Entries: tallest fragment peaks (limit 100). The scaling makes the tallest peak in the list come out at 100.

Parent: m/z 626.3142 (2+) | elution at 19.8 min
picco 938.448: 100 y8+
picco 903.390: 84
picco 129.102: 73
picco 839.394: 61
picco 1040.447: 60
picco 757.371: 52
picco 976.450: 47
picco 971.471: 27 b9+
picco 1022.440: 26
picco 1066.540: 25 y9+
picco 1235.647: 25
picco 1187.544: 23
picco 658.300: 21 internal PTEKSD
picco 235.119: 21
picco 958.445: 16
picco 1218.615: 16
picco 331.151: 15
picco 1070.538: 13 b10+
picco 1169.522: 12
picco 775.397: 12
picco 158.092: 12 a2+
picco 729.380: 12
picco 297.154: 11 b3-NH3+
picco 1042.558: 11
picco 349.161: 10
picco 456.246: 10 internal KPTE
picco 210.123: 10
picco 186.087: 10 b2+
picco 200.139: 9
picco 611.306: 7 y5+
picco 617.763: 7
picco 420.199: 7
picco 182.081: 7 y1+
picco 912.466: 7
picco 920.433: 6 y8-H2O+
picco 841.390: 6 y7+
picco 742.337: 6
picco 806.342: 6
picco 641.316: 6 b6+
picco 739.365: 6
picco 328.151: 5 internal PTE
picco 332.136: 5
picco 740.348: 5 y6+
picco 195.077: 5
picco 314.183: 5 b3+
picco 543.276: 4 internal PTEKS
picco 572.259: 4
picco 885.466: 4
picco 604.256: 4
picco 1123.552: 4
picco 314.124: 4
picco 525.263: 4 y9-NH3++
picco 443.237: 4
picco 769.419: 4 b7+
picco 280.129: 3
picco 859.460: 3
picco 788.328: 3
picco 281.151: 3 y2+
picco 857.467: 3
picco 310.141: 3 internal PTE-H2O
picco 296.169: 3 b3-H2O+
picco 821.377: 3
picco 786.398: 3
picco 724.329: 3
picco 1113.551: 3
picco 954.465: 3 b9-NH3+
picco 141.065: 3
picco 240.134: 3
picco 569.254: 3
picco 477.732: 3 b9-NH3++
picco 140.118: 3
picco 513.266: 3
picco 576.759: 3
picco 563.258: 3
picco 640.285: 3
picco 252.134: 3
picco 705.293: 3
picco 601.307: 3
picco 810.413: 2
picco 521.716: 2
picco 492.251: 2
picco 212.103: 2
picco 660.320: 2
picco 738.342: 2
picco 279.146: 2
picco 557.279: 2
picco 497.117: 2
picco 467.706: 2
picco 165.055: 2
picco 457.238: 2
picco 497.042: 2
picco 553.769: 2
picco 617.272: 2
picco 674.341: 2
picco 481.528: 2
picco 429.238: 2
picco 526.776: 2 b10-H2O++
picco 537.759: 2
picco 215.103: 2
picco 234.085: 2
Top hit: NAKPTEKSDVY
Est. probability: 0.99
Calculated mass: 1250.6143 Da | Precursor error: -0.3 ppm | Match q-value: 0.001 | From protein: Receptor-interacting serine/threonine-protein kinase 1 (RIPK1, Q13546) | Position in protein: 202-212 | Precursor neutral mass: 1250.614 Da

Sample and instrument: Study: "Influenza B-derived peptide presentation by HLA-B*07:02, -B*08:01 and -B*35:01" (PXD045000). The sample comes from Homo sapiens. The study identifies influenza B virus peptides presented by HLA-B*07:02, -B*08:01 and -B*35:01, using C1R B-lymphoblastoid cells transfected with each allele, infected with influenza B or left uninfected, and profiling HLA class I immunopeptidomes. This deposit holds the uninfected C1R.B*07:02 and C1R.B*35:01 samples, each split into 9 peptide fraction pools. Take into account that no protease digestion was applied to these peptides. Acquisition was done on Q Exactive.